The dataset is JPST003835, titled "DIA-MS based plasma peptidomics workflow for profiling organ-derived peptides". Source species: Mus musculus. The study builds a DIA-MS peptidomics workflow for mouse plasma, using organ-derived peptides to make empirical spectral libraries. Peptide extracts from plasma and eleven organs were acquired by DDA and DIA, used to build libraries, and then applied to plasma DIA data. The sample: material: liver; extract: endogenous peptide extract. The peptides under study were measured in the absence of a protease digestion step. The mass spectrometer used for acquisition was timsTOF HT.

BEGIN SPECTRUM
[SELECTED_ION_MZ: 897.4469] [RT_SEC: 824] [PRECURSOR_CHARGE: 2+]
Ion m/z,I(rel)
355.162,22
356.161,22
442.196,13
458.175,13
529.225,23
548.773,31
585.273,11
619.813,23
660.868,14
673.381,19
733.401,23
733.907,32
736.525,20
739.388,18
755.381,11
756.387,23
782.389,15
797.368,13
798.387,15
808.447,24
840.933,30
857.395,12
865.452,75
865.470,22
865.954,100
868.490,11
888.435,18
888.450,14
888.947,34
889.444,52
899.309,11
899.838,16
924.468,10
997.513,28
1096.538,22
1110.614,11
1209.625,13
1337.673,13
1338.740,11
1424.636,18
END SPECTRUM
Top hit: (+42.01)-ATSASSHLNKGIKQM(+15.99)Y
Probability correct: 90%
Competing matches: n/a
Precursor error: +0.8 ppm; Share of listed intensity explained: 64%; Bonds covered: 7 of 15
Fragment annotation: 355.162 = b4-H2O; 442.196 = b5-H2O; 529.225 = b6-H2O; 548.773 = b11(2+); 585.273 = y4; 733.401 = b14(2+); 733.907 = b14(2+) M+1; 755.381 = y6; 797.368 = b8; 798.387 = b15-NH3(2+); 840.933 = y15(2+); 865.452 = prec-CH4SO(2+); 865.954 = prec-CH4SO(2+) M+1; 888.435 = prec-H2O(2+); 888.947 = prec-NH3(2+); 889.444 = prec-NH3(2+) M+1; 997.513 = y8; 1096.538 = b11; 1110.614 = y9; 1209.625 = b12